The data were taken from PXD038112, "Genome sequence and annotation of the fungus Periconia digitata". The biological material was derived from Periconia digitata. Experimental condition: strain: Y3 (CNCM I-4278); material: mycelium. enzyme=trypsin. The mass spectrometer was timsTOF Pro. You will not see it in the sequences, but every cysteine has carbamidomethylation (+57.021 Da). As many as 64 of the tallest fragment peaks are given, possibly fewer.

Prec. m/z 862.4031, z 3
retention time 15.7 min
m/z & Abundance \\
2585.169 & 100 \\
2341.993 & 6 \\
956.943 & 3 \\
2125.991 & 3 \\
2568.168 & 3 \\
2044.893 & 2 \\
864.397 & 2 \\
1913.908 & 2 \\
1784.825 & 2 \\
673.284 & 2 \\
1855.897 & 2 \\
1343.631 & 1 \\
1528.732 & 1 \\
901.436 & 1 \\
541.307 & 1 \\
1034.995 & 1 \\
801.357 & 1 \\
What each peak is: y5 541.31, b7 673.28, b9 801.36, y17^2 864.40, y9 901.44, y20^2 956.94, y22^2 1035.00, y18 1784.83, y19 1855.90, b22 2044.89, y23 2125.99, parent 2585.17
Suggested sequence: GWSEGGVGAGEAGKPSQEASSDPAPTR
Match confidence: fairly high, 90%
PTMs: none | Neutral mass: 2584.187 Da | Residues whose order the peaks leave open: G1-E4, G6-V7, E11-E18, A19-D22, P23-R27